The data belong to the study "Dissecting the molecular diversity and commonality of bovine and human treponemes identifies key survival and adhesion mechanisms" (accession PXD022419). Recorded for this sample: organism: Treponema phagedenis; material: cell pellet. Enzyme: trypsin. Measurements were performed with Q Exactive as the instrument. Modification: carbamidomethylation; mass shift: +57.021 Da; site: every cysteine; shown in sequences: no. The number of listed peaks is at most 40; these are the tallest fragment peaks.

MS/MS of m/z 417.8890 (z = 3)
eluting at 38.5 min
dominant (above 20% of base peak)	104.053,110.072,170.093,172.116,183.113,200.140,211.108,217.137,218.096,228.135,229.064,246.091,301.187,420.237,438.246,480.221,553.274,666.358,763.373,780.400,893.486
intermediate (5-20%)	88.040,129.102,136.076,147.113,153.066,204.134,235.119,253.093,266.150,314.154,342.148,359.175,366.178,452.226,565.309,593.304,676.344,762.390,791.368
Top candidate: LNMINIDHPGK
Confidence in the match: 0.99
Mods: none
Molecular formula: C54H90N16O16S
Backbone bonds with an ion: 9 of 10
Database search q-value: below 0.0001
Protein: Lon protease (lon, A0A0B7GSF2)
Location: 209-219
Measured neutral mass: 1250.645 Da
Stretches of unproven order: L1-N2
Peaks accounted for:
Imm-D 88.04
Imm-M 104.05
Imm-H 110.07
y1-H2O 129.10
y1 147.11
a2 200.14
y2 204.13
b2-NH3 211.11
int. NM-CO 218.10
b2 228.14
int. HP 235.12
int. NM 246.09
int. DH 253.09
y3 301.19
b3-NH3 342.15
b3 359.18
int. IDH 366.18
y4-H2O 420.24
y4 438.25
int. NIDH 480.22
y5 553.27
y6 666.36
y7-H2O 762.39
y7-NH3 763.37
y7 780.40
y8 893.49